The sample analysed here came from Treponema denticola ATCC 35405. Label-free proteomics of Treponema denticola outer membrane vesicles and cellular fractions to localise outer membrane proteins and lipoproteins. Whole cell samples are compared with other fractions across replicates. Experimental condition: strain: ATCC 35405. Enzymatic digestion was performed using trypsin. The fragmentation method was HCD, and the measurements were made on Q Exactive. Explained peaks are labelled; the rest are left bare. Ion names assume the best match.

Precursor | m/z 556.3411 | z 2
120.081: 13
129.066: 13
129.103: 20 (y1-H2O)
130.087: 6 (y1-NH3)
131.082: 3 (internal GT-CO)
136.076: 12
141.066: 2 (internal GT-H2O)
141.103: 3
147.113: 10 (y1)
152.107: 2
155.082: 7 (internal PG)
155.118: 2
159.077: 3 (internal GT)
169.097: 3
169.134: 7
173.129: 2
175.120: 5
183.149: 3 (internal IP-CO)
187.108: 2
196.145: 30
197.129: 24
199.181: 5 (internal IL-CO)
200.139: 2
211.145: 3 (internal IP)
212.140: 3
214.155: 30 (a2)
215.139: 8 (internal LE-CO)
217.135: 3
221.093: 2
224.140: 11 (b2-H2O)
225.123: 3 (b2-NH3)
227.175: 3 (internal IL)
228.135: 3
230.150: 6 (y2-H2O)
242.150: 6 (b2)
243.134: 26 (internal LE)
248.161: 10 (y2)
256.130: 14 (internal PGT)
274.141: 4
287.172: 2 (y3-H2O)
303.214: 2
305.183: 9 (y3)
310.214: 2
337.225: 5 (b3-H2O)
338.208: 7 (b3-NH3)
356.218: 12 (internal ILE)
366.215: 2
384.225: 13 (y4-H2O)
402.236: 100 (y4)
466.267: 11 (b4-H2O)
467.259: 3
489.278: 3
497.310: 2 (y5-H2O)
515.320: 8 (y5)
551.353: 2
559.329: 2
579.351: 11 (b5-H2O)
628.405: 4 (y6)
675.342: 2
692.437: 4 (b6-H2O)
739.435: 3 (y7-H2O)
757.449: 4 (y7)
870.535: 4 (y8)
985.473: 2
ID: QILELIPGTK
Reliability: very high, 99%
Mods: none; Elemental formula: C51H90N12O15; Calculated monoisotopic mass: 1110.6649 Da; Mass error: +2.5 ppm; Matched intensity: 71%; Bonds covered: 8 of 9; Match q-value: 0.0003; Source protein: phosphoenolpyruvate mutase (TDE_1413, Q73MU4); Residues the ladder does not order: Q1-I2